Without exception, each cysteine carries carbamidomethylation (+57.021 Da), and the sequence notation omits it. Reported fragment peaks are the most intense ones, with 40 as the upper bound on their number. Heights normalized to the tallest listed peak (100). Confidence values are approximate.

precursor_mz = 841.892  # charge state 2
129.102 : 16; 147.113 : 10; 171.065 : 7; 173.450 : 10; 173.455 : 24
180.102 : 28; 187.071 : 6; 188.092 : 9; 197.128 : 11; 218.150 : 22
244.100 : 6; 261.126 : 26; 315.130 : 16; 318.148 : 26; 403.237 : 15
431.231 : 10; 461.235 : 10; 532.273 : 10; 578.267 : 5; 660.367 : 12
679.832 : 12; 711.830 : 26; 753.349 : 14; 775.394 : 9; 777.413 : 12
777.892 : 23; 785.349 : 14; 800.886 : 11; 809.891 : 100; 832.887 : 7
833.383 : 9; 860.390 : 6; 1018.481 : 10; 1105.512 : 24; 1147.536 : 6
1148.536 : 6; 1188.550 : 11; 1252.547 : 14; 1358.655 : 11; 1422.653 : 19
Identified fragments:
y1 +K	147.11
y2 +A	218.15
y4 +NE	461.24
y5 +A	532.27
y6 +K	660.37
y7 +D	775.39
y9 +NE	1018.48
y10 +S	1105.51
y11 +M(+15.99)	1252.55
y13 +GL	1422.65
y13(2+)	711.83
y14(2+) +M(+15.99)	785.35
b2 +IM(+15.99)	261.13
b3 +G	318.15
b4 +L	431.23
b5 +M(+15.99)	578.27
y1-18	129.10
y11-64	1188.55
y13-64	1358.66
y13-64(2+)	679.83
y14-64(2+)	753.35
b2-64	197.13
a4	403.24
precursor-64(2+)	809.89
precursor-18(2+)	832.89
precursor-17(2+)	833.38
internal ANE	315.13
Candidate: IM(+15.99)GLM(+15.99)SNEDKANEAK (firm)
Molecular formula: C67H115N19O27S2 | Explained intensity: 75% | Order not shown by the fragments: N7-E8, N12-E13

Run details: Species listed for the study: Sulfurospirillum multivorans and Sulfurospirillum cavolei NBRC 109482. Sample conditions: material: cells; extract: crude extract, short SDS gel cleanup. Enzyme used for proteolysis: trypsin. The fragmentation method was HCD, and the measurements were made on Orbitrap Fusion.